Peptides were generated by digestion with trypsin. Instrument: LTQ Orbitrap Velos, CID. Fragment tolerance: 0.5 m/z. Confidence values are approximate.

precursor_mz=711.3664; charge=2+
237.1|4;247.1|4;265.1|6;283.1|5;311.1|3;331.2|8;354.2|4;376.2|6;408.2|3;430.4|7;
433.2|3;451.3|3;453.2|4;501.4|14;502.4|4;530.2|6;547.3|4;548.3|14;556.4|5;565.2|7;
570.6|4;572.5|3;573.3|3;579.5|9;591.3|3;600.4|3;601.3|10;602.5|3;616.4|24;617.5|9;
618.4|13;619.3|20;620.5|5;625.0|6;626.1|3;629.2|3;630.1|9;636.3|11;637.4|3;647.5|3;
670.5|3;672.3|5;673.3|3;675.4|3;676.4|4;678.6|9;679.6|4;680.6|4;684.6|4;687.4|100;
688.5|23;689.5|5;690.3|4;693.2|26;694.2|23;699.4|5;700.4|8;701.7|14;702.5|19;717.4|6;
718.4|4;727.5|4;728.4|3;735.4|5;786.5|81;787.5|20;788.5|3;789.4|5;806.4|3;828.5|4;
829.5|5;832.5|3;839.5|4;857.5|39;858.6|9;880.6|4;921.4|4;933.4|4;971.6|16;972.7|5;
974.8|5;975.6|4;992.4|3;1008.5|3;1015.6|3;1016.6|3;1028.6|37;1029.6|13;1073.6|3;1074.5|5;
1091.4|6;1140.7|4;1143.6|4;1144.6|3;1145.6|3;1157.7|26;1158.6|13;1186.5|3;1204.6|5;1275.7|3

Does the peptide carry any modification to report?
Modifications to report: none.

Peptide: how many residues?
Length: 14 residues.

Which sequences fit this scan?
YTEGNAVADAVIAK
Assignment confidence: 0.99

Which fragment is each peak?
  331.2 y3
  430.4 y4
  501.4 y5
  616.4 y6
  687.4 y7
  786.5 y8
  857.5 y9
  971.6 y10
  1028.6 y11
  1157.7 y12
  579.5 y12++
  630.1 y13++
  265.1 b2
  451.3 b4
  565.2 b5
  636.3 b6
  735.4 b7
  806.4 b8
  921.4 b9
  992.4 b10
  1204.6 b12
  1275.7 b13
  839.5 y9-H2O
  1140.7 y12-NH3
  247.1 b2-H2O
  376.2 b3-H2O
  433.2 b4-H2O
  547.3 b5-H2O
  548.3 b5-NH3
  618.4 b6-H2O
  619.3 b6-NH3
  717.4 b7-H2O
  789.4 b8-NH3
  1074.5 b11-NH3
  1186.5 b12-H2O
  237.1 a2
  702.5 p-H2O++
  502.4 y5 iso1
  617.5 y6 iso1
  620.5 b6-NH3 iso1
  637.4 b6 iso1
  688.5 y7 iso1
  787.5 y8 iso1
  858.6 y9 iso1
  972.7 y10 iso1
  1029.6 y11 iso1
  1158.6 y12 iso1

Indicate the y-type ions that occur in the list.
y3, y4, y5, y6, y7, y8, y9, y10, y11, y12 and y13.

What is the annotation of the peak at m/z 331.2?
Ion y3 is the peak at m/z 331.2: the last 3 residues (IAK), charge 1+.

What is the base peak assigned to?
It is y7 at m/z 687.4: the last 7 residues (ADAVIAK), charge 1+.

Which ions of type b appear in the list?
b2, b4, b5, b6, b7, b8, b9, b10, b12 and b13.